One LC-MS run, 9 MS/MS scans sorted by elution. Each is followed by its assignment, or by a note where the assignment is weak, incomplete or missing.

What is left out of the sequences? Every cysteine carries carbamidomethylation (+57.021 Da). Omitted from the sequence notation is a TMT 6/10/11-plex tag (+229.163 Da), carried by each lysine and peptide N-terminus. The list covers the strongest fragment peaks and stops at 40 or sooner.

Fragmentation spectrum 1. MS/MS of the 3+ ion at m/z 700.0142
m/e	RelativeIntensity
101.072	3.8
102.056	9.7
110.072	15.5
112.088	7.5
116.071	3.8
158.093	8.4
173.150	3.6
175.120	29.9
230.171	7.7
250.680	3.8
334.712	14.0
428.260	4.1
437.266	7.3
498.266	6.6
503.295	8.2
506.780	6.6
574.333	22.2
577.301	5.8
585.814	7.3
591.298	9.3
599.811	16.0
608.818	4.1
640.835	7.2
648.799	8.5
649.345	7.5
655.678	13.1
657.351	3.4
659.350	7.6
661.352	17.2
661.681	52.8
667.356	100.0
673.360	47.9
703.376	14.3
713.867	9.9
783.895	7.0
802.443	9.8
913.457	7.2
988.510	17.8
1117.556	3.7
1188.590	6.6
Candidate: RRGS(+79.97)GSAEGEVEASQLR
Reliability: medium
Runners-up: RRGSGS(+79.97)AEGEVEASQLR (very low)
The fragments leave the site open.
Protein's organism: Mus musculus
Peak identities (best match): imm(Q) (101.072), imm(E) (102.056), imm(R-NH3) (112.088), y1-NH3 (158.093), y1 (175.120), whole tag (230.171), b4-H3PO4^2 (334.712), y4 (503.295), b8-H3PO4^2 (506.780), y5 (574.333), b10-H3PO4^2 (599.811), b10^2 (648.799), b11-H3PO4^2 (649.345), precursor-H3PO4^3 (667.356), y6 (703.376), b12-H3PO4^2 (713.867), y7 (802.443), y9 (988.510), y10 (1117.556), y11 (1188.590)

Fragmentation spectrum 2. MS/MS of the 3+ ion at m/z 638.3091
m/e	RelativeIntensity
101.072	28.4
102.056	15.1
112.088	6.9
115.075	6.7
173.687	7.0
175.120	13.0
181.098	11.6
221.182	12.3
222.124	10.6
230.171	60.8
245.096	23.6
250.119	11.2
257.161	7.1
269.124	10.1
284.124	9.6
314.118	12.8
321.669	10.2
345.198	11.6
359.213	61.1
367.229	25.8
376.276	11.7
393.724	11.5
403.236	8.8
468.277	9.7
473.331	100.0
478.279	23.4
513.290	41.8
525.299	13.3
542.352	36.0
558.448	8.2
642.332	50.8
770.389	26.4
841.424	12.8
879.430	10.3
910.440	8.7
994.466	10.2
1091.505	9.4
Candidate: EPGEQASTPM(+15.99)S(+79.97)PK
Reliability: high
Chemical formula: C72[13C]8H132N17[15N]2O30PS
Error: -0.0 ppm
Protein's organism: Mus musculus
Residues whose order the peaks leave open: P2-G3, S7-S11
Peak identities: imm(Q) (101.072), imm(E) (102.056), whole tag (230.171), internal PM(+15.99) (245.096), internal PGE (284.124), y4-H3PO4^2 (345.198), b1 (359.213), y1 (376.276), y5-H3PO4^2 (393.724), y2 (473.331), b3 (513.290), y3-H3PO4 (542.352), b4 (642.332), b5 (770.389), b6 (841.424), b7-H2O (910.440)
Probably mixed in: HTGPNSPDTANDGFVR/3 at m/z 638.65, with y1 (175.120), b2 (468.277), y4 (478.279), b3 (525.299), y8 (879.430), y9 (994.466)

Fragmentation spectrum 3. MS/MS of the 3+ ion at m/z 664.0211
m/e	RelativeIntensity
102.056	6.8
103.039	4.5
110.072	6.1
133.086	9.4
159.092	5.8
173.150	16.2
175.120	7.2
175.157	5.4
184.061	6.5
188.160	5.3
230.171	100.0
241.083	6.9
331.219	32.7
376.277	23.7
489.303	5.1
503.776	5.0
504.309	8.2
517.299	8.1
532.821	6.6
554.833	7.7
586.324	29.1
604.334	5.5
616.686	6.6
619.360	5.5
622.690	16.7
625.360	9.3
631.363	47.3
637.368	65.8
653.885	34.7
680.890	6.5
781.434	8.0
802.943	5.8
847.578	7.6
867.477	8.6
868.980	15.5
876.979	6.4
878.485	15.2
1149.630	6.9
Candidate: TWS(+79.97)PTTCGGKK
Reliability: fairly high
Chemical formula: C76[13C]12H144N18[15N]3O26PS
Error: +2.6 ppm
Protein's organism: Mus musculus
Residues whose order the peaks leave open: P4-T5, G8-K10
Peak identities: imm(W) (159.092), whole tag (230.171), b1 (331.219), y1 (376.277), a2 (489.303), y5^2 (504.309), b2 (517.299), y6^2 (554.833), b3-H3PO4 (586.324), precursor-H3PO4^3 (631.363), y8^2 (653.885), y10-H3PO4^2 (781.434), y4 (847.578)

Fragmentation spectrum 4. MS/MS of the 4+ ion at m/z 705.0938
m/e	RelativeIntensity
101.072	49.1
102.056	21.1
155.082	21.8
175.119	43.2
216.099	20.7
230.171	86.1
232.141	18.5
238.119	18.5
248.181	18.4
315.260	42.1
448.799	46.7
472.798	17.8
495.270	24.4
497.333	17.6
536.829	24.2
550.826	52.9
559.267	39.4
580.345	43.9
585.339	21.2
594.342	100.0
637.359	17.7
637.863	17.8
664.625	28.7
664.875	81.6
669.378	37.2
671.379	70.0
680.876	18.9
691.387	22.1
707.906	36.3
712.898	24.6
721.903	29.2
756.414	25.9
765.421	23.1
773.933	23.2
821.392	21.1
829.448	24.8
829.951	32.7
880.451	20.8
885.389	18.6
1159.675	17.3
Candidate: TARPFGIQSPGTSQIEQS(+79.97)PM(+15.99)M(+15.99)GR
Reliability: fairly high
Chemical formula: C112[13C]4H191N33[15N]O41PS2
Error: +9.6 ppm
Protein's organism: Mus musculus
Residues whose order the peaks leave open: T1-Q8, P10-G11, I15-M21
Peak identities: imm(Q) (101.072), imm(E) (102.056), y1 (175.119), whole tag (230.171), y2 (232.141), b8^2 (550.826), y5-CH4SO (559.267), b9-H2O^2 (585.339), b9^2 (594.342), b11^2 (671.379), b12-H2O^2 (712.898), b12^2 (721.903), b13-H2O^2 (756.414), b13^2 (765.421), b14^2 (829.448), b14^2+i (829.951)

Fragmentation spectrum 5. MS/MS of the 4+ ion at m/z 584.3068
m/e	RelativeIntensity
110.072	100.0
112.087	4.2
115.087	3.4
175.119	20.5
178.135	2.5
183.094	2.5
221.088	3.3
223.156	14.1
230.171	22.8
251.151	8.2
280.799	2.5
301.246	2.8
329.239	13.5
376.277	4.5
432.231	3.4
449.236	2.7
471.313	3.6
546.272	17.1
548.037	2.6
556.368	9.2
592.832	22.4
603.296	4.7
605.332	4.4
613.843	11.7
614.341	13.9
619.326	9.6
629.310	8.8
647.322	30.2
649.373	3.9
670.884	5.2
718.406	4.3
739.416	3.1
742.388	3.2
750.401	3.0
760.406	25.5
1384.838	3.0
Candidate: DSNTLHLPTERFS(+79.97)PVRR
Reliability: medium
Runners-up: DSNTLHLPT(+79.97)ERFSPVRR (very low)
The fragments leave the site open.
Protein's organism: Mus musculus
Peak identities (best match): imm(H) (110.072), imm(R-NH3) (112.087), y1 (175.119), internal LH-CO (223.156), whole tag (230.171), internal LH (251.151), b2 (432.231), b6^2 (449.236), b3 (546.272), b13^3 (603.296), y10-H3PO4^2 (613.843), y10-H3PO4^2+i (614.341), a4 (619.326), b4-H2O (629.310), b4 (647.322), b5-H2O (742.388), b5 (760.406)

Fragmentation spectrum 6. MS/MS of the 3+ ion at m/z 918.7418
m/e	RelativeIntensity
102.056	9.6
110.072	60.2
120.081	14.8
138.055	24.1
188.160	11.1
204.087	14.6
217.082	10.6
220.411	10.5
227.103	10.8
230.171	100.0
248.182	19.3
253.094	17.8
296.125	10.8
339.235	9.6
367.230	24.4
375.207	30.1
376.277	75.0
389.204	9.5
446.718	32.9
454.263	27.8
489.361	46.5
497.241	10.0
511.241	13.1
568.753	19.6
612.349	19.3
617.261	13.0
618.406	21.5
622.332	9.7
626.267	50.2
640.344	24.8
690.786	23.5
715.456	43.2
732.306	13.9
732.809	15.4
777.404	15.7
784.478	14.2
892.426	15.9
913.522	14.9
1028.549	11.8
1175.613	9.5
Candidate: HSWHDEDDETFDES(+79.97)PELK
Reliability: high
Chemical formula: C111[13C]8H171N26[15N]2O45P
Error: +4.9 ppm
Protein's organism: Mus musculus
Residues whose order the peaks leave open: T10-S14
Peak identities: imm(E) (102.056), imm(H) (110.072), imm(F) (120.081), internal PE (227.103), whole tag (230.171), internal HD (253.094), a1 (339.235), b1 (367.230), y1 (376.277), b4^2 (389.204), b5^2 (446.718), b2 (454.263), y2 (489.361), b6^2 (511.241), b7^2 (568.753), a3 (612.349), b8-H2O^2 (617.261), y3 (618.406), b3-H2O (622.332), b8^2 (626.267), b3 (640.344), b9^2 (690.786), y4 (715.456), b10-H2O^2 (732.306), b10-H2O^2+i (732.809), b4 (777.404), y5-H3PO4 (784.478), b5 (892.426), y6-H3PO4 (913.522), y7-H3PO4 (1028.549), y8-H3PO4 (1175.613)

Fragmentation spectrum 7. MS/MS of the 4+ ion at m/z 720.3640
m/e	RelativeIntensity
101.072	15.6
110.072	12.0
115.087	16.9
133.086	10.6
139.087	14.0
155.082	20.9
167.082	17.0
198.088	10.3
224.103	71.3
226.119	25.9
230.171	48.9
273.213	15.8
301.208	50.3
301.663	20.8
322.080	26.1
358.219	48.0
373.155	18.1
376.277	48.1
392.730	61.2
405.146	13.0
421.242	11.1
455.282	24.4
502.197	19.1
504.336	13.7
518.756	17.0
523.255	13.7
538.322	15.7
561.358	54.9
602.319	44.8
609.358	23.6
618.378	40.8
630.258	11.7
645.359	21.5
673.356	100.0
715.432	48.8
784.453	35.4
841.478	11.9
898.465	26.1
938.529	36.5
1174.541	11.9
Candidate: APGM(+15.99)APQM(+15.99)EQQSLLVPGS(+79.97)PGGQK
Reliability: high
Chemical formula: C114[13C]8H203N30[15N]2O41PS2
Error: +3.4 ppm
Protein's organism: Mus musculus
Residues whose order the peaks leave open: P2-G3, P6-Q7, M8-E9, Q10-V15, P16-S18
Peak identities: imm(Q) (101.072), internal PG (155.082), internal PQ (226.119), whole tag (230.171), a1 (273.213), b1 (301.208), internal PGS(+79.97) (322.080), y5^2 (358.219), internal PQM(+15.99) (373.155), y1 (376.277), y6-H3PO4^2 (392.730), internal QM(+15.99)E (405.146), y7-H3PO4^2 (421.242), b3 (455.282), internal PQM(+15.99)E (502.197), y2 (504.336), y8^2 (518.756), b4-CH4SO (538.322), y3 (561.358), b4 (602.319), b5-CH4SO (609.358), y4 (618.378), internal PQM(+15.99)EQ (630.258), a5 (645.359), b5 (673.356), y5 (715.432), y6-H3PO4 (784.453), y7-H3PO4 (841.478), b7 (898.465), y8-H3PO4 (938.529), b9 (1174.541)

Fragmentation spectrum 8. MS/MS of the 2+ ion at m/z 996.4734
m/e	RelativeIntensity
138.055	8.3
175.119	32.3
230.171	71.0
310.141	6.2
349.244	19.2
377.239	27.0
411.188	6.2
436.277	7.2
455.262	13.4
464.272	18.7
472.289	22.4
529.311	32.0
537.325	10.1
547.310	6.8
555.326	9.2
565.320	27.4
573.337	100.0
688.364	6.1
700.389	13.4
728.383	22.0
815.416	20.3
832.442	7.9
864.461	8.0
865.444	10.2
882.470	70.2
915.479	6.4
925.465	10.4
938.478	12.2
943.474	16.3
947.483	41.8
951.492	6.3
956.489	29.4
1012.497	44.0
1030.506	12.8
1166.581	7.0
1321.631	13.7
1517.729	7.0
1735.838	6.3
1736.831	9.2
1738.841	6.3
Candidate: FSTYSQS(+79.97)PPDTPSLR
Reliability: high
Chemical formula: C82[13C]4H132N20[15N]O31P
Error: +4.1 ppm
Protein's organism: Mus musculus
Residues whose order the peaks leave open: P12-L14
Peak identities: y1 (175.119), whole tag (230.171), internal PPD (310.141), a1 (349.244), b1 (377.239), internal PPDT (411.188), a2 (436.277), y4-NH3 (455.262), b2 (464.272), y4 (472.289), a3 (537.325), b3-H2O (547.310), y5-H2O (555.326), b3 (565.320), y5 (573.337), y6 (688.364), a4 (700.389), b4 (728.383), b5 (815.416), y8-H2O (864.461), y8-NH3 (865.444), y8 (882.470), a6 (915.479), b6-H2O (925.465), b6 (943.474), precursor-H3PO4^2 (947.483), y9-H3PO4 (951.492), b7-H3PO4 (1012.497), y11-H3PO4 (1166.581), b10-H3PO4 (1321.631), y14-H3PO4 (1517.729)

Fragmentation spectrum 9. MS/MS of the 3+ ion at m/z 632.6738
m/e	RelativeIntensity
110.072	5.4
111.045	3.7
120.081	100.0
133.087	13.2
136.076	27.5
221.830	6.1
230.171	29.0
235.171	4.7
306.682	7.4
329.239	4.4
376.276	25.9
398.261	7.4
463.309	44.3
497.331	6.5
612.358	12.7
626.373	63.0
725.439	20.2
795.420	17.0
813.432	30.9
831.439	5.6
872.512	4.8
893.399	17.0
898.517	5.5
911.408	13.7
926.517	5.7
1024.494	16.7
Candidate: VS(+79.97)VDSNLFVYSK
Reliability: high
Chemical formula: C78[13C]8H137N16[15N]2O27P
Error: +7.8 ppm
Protein's organism: Mus musculus
Residues whose order the peaks leave open: S2-N6
Peak identities: imm(F) (120.081), imm(Y) (136.076), whole tag (230.171), b1 (329.239), y1 (376.276), b2-H3PO4 (398.261), y2 (463.309), b3-H3PO4 (497.331), b4-H3PO4 (612.358), y3 (626.373), y4 (725.439), b6-H3PO4 (813.432), y5 (872.512), b6-H2O (893.399), b6 (911.408), b7-H3PO4 (926.517), b7 (1024.494)

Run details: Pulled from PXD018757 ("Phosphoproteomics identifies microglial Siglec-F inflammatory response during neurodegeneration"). The specimen is from Mus musculus. Recorded for this sample: method: TMT labelled, phosphopeptide enrichment, LC-MS/MS. Peptides were produced with trypsin as the protease. These are HCD spectra.